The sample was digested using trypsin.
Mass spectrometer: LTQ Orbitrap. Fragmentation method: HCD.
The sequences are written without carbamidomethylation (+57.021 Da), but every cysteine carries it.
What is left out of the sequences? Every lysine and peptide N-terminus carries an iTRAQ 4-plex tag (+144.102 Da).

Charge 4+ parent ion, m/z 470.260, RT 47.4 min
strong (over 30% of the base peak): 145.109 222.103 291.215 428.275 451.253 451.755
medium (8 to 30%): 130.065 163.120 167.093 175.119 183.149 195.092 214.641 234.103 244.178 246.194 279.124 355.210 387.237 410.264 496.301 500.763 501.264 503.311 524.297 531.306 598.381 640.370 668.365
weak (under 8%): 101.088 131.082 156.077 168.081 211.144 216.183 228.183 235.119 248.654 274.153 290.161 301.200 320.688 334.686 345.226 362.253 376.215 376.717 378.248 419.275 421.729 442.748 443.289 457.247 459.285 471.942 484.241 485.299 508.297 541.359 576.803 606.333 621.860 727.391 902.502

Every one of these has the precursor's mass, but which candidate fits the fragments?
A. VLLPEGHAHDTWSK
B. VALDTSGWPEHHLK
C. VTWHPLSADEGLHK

C.

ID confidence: 99%
Peak annotations: 291.215 is y1; 428.275 is y2; 214.641 is y2^2+; 541.359 is y3; 598.381 is y4; 421.729 is y6^2+; 457.247 is y7^2+; 500.763 is y8^2+; 244.178 is b1; 345.226 is b2; 531.306 is b3; 668.365 is b4; 334.686 is b4^2+; 410.264 is y2-H2O; 355.210 is y5-H2O^2+; 216.183 is a1; 503.311 is a3; 640.370 is a4; 484.241 is int(PLSAD); 145.109 is tag ion